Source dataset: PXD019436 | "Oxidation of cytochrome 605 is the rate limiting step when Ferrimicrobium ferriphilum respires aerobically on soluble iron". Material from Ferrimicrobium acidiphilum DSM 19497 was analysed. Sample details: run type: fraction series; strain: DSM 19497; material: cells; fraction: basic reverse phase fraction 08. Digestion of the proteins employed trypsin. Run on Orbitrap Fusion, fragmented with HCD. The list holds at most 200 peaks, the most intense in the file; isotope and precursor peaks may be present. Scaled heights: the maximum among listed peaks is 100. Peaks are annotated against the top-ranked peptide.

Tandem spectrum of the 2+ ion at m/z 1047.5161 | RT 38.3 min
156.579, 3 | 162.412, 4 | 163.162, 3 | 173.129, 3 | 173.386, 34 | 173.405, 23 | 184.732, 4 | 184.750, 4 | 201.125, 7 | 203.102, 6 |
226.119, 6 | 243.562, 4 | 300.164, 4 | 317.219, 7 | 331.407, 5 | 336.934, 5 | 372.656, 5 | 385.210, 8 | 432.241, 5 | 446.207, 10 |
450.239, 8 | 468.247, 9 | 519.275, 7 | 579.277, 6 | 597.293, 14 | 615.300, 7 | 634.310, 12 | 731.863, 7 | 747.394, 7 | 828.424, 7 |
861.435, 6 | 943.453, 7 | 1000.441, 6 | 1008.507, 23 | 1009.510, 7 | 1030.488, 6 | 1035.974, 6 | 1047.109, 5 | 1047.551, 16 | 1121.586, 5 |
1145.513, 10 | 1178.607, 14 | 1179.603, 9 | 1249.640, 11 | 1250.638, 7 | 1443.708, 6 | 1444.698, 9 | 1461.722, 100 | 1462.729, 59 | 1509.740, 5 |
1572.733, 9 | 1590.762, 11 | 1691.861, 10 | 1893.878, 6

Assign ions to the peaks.
y3 = 317.219, y4 = 432.241, y5 = 519.275, y6 = 634.310, y7 = 747.394, y8 = 861.435, y9 = 1008.507, y10 = 1121.586, y11 = 1178.607, y12 = 1249.640, y14 = 1461.722, y15 = 1590.762, y18 = 1893.878, b2 = 201.125, y14-17 = 1444.698, y15-18 = 1572.733, b4-18 = 385.210, b6-18 = 615.300, b14-17 = 1443.708, a2 = 173.129, internal TT = 203.102, y9 isotope = 1009.510, y11 isotope = 1179.603, y12 isotope = 1250.638, y14 isotope = 1462.729

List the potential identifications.
SLTTTEPDAGIFNIDSN(+0.98)GLK (98%)